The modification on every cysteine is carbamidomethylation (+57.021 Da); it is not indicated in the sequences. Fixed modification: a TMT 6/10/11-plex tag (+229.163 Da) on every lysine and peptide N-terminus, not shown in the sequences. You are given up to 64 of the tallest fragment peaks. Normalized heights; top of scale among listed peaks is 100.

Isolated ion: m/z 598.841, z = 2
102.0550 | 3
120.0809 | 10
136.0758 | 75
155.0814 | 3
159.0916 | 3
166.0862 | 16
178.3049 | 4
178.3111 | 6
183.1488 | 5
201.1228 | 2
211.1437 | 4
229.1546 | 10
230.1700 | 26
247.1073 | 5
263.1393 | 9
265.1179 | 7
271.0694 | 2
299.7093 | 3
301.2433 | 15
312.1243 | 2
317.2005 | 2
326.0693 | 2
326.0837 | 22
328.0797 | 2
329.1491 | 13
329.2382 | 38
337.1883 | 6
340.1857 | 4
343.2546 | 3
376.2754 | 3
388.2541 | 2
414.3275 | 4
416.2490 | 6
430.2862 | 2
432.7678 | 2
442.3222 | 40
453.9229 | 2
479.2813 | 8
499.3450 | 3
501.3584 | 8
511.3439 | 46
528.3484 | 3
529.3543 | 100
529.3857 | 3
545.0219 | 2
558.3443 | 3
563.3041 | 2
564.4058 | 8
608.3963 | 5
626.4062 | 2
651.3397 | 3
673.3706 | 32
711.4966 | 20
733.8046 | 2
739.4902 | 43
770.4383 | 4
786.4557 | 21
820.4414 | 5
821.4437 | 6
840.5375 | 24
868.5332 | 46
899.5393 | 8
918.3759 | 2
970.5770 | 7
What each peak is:
166.0862,y1 +F
329.1491,y2 +Y
329.2382,b1 +V
442.3222,b2 +L
529.3543,b3 +S
626.4062,b4 +P
739.4902,b5 +L
868.5332,b6 +E
511.3439,b3-H2O
608.3963,b4-H2O
301.2433,a1
414.3275,a2
501.3584,a3
711.4966,a5
840.5375,a6
183.1488,int PL-CO
201.1228,int LS
211.1437,int PL
340.1857,int PLE
102.0550,imm. E
120.0809,imm. F
136.0758,imm. Y
230.1700,whole tag
Peptide call: VLSPLEYF
Probability correct: 0.99
PTMs: only the fixed ones
Matched intensity: 70%
From protein: Mucin-2 (Fcgbp, E9Q9C6)
Position in protein: 2244-2251
Taxon: Mus musculus
Observed mass: 1195.667 Da
Order taken from the database: none

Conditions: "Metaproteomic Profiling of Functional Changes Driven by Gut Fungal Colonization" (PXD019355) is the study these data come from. Material from Mus musculus was analysed. Experimental condition: material: jejunal tissue. Digestion of the proteins employed trypsin. Run on Orbitrap Fusion Lumos, fragmented with HCD.